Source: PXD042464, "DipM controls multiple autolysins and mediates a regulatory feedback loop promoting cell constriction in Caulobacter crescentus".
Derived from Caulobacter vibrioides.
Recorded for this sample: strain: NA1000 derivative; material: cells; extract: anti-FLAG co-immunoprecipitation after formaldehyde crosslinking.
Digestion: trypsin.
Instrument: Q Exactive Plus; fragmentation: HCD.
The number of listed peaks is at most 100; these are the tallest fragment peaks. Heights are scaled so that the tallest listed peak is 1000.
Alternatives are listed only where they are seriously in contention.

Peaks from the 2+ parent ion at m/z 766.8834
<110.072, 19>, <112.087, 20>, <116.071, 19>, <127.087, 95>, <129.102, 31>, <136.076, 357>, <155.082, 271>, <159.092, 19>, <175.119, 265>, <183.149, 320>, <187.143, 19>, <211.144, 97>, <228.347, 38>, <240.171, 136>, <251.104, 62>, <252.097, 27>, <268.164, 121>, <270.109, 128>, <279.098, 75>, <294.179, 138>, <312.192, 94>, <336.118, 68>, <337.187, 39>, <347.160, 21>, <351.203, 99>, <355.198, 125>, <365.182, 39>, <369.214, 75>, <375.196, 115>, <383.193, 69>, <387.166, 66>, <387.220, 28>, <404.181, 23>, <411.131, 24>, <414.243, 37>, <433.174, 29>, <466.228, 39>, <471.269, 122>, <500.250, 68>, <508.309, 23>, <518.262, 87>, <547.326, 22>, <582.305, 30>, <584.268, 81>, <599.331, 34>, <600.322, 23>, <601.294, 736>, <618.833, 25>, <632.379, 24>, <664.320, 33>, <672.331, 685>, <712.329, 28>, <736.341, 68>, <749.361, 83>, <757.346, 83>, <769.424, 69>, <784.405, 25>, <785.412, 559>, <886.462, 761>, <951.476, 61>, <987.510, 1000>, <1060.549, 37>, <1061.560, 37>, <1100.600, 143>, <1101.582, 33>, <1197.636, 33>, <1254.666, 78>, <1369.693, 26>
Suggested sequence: YDGPITTLAPEAER
ID confidence: 99%
Other possibilities: none in contention
Modified residues: none; Formula: C67H105N17O24; Mass error: +0.3 ppm; Intensity explained: 78%; Cleavages seen: 11 of 13; Protein: Peptidase, M16 family (CCNA_03699, A0A0H3CC94); Organism: Caulobacter vibrioides; Order taken from the database: P10-E11, A12-E13
Assignments: 175.119 = y1, 375.196 = y3, 601.294 = y5, 672.331 = y6, 785.412 = y7, 886.462 = y8, 987.510 = y9, 1100.600 = y10, 1197.636 = y11, 599.331 = y11^2, 1254.666 = y12, 1369.693 = y13, 279.098 = b2, 336.118 = b3, 433.174 = b4, 584.268 = y5-17, 618.833 = y12-18^2, 251.104 = a2, 127.087 = int(GP-28), 155.082 = int(GP), 183.149 = int(PI-28), 211.144 = int(PI), 268.164 = int(GPI), 270.109 = int(DGP), 294.179 = int(PIT-18), 312.192 = int(PIT), 369.214 = int(GPIT), 383.193 = int(DGPI), 112.087 = Imm-R-17, 136.076 = Imm-Y